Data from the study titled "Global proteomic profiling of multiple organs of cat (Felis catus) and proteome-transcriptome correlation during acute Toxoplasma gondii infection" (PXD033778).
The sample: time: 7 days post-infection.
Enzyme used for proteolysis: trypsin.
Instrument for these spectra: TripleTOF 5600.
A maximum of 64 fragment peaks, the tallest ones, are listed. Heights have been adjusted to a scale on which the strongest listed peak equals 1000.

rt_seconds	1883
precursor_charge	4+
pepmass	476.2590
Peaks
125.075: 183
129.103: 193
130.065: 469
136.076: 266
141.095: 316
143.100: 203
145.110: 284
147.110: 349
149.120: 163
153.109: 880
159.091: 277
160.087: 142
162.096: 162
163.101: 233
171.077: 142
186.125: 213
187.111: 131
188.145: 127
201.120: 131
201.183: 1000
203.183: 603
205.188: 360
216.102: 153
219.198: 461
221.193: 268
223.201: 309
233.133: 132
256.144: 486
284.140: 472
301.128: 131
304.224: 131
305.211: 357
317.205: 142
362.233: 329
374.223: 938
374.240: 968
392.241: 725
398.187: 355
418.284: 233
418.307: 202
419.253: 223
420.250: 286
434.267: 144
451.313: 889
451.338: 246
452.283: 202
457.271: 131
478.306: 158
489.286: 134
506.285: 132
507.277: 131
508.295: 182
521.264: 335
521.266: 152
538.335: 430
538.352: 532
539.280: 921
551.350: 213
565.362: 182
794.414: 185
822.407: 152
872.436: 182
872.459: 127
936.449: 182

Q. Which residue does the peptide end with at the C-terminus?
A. K, lysine.

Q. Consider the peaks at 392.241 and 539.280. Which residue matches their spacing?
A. Taking the difference yields 147.039, in agreement with methionine (M) with oxidation, residue mass 147.035.

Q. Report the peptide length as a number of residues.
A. The peptide has 11 residues.

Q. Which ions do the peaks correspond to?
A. 451.313 -> y1, 538.352 -> y2, 434.267 -> y5++, 392.241 -> b1, 539.280 -> b2, 822.407 -> b4, 936.449 -> b5, 521.266 -> b2-H2O, 794.414 -> a4, 159.091 -> imm W, 305.211 -> whole tag

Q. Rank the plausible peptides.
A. [iTRAQ8plex]-SM[Oxidation]PWNVDTLSK[iTRAQ8plex], almost certain, 99%

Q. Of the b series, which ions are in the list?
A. b1, b2, b4 and b5.

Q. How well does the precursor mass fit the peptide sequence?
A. Expected m/z 476.2617; deviation -5.7 ppm.

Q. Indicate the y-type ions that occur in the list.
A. y1, y2 and y5.